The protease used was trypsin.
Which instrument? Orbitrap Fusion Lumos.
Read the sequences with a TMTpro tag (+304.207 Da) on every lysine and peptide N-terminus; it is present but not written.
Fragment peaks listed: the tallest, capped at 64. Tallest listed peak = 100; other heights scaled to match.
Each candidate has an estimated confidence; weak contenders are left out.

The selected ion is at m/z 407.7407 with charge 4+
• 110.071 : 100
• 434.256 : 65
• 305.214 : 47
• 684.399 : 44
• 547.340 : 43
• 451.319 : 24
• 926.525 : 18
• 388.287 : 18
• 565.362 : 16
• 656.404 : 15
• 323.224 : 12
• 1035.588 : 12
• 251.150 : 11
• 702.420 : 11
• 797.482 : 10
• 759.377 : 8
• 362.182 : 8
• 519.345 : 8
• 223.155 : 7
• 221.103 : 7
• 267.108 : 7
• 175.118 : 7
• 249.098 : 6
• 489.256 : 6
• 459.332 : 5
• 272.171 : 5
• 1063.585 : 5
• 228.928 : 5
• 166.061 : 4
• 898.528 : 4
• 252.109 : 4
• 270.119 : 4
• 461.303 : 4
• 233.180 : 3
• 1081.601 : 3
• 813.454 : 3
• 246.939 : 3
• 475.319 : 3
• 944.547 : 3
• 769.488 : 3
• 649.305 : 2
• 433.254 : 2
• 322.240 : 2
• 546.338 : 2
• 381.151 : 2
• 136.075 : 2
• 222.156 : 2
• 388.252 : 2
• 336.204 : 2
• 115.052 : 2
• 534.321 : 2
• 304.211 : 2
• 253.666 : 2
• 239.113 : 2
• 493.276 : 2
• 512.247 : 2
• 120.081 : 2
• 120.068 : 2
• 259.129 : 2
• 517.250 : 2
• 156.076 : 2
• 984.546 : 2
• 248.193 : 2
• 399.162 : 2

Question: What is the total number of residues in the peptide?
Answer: Number of residues: 8.

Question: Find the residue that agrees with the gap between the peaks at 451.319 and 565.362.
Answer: Observed difference: 114.043. Matching residue: asparagine (N). Residue mass: 114.043.

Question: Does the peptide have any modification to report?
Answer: No, there is none to report.

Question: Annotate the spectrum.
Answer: 451.319 is y1; 565.362 is y2; 702.420 is y3; 944.547 is y5; 1081.601 is y6; 434.256 is b1; 547.340 is b2; 684.399 is b3; 797.482 is b4; 926.525 is b5; 1063.585 is b6; 813.454 is y4-H2O; 519.345 is a2; 656.404 is a3; 769.488 is a4; 898.528 is a5; 1035.588 is a6; 223.155 is internal IH-CO; 239.113 is internal EH-CO; 249.098 is internal EH-H2O; 251.150 is internal IH; 252.109 is internal HN; 267.108 is internal EH; 381.151 is internal EHN; 493.276 is internal IHLE; 517.250 is internal HLEH; 110.071 is immonium H; 305.214 is intact tag

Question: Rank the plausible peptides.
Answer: EIHLEHNK [confident]

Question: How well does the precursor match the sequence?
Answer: Expected m/z 407.7407; deviation -0.1 ppm.

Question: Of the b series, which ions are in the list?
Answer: b1, b2, b3, b4, b5 and b6.